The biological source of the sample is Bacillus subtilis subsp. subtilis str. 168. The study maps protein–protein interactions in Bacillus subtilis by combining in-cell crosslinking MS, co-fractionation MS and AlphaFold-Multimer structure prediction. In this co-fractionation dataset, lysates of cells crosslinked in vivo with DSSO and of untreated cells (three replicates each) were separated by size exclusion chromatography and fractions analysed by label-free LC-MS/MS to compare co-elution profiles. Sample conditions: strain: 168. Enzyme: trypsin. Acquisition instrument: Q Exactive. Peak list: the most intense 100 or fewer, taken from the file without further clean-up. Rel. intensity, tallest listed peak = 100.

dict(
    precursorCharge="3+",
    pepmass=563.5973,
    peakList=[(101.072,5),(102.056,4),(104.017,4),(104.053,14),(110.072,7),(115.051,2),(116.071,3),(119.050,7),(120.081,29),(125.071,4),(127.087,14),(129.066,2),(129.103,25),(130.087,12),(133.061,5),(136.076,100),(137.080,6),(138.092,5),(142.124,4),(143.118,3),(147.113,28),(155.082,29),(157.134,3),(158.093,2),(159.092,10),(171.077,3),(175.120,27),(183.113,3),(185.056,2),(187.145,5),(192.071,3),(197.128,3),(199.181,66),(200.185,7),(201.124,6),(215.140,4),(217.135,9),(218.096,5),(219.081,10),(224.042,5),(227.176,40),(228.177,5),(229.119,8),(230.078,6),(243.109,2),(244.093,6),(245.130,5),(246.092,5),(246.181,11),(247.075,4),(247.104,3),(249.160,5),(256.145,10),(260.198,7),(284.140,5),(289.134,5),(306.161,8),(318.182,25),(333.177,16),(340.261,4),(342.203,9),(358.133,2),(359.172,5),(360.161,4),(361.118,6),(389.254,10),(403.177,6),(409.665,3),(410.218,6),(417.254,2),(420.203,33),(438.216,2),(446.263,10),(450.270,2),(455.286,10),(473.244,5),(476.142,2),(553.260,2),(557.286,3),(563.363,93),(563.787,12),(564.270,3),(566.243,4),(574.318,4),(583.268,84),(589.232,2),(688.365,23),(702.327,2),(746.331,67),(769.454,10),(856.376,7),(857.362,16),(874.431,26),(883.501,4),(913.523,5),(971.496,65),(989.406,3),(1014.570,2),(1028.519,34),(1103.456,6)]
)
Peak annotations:
175.120	y1+
306.161	y2+
420.203	y3+
583.268	y4+
746.331	y5+
1103.456	y8+
227.176	b2+
340.261	b3+
455.286	b4+
158.093	y1-NH3+
289.134	y2-NH3+
403.177	y3-NH3+
566.243	y4-NH3+
857.362	y6-NH3+
199.181	a2+
201.124	internal-LD-CO
218.096	internal-MN-CO
219.081	internal-DM-CO
229.119	internal-LD
230.078	internal-ND
244.093	internal-DQ
246.092	internal-MN
247.075	internal-DM
342.203	internal-LLD
360.161	internal-LDM
361.118	internal-DMN
473.244	internal-LLDM
101.072	imm. Q
104.053	imm. M
136.076	imm. Y
137.080	imm. Y M+1
200.185	a2+ M+1
228.177	b2+ M+1
Putative peptide: ILLDMNDQYYNMR
Estimated probability: 0.99
Molecular formula: C73H113N19O23S2; Calculated mass: 1687.7698 Da; Precursor mass error: +0.2 ppm; Intensity explained: 47%; Cleavages seen: 9 of 12; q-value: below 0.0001; Protein: Peptidase T (pepT, P55179); Position in protein: 313-325; Taxon: Bacillus subtilis; Observed mass: 1687.770 Da